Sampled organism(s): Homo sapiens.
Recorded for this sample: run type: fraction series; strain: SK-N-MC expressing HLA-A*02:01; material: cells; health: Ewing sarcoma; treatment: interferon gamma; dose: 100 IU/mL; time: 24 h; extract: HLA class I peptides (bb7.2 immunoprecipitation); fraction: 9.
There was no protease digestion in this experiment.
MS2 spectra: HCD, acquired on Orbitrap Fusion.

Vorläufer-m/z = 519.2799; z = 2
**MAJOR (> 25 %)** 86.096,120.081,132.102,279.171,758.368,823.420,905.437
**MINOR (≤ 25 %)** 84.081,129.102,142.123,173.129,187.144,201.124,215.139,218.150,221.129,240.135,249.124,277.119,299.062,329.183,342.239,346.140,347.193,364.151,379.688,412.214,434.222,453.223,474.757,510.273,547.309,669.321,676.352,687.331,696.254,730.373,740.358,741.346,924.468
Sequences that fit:
1. ITFESIEKA (confidence 99%)
PTMs: none
Molecular formula: C47H76N10O16
Error: +1.1 ppm
Explained intensity: 60%
Cleavages seen: 7 of 8
Protein match: Plasminogen receptor (KT) (PLGRKT, Q9HBL7)
Protein's organism: Homo sapiens
Peak assignments:
* 218.15 = y2
* 347.19 = y3
* 547.31 = y5
* 676.35 = y6
* 823.42 = y7
* 412.21 = y7^2+
* 924.47 = y8
* 215.14 = b2
* 474.76 = b8^2+
* 201.12 = y2-NH3
* 329.18 = y3-H2O
* 187.14 = a2
* 510.27 = p-H2O^2+
* 221.13 = int TF-CO
* 249.12 = int TF
* 277.12 = int FE
* 346.14 = int FES-H2O
* 364.15 = int FES
* 84.08 = immonium K-NH3
* 86.10 = immonium L/I
* 120.08 = immonium F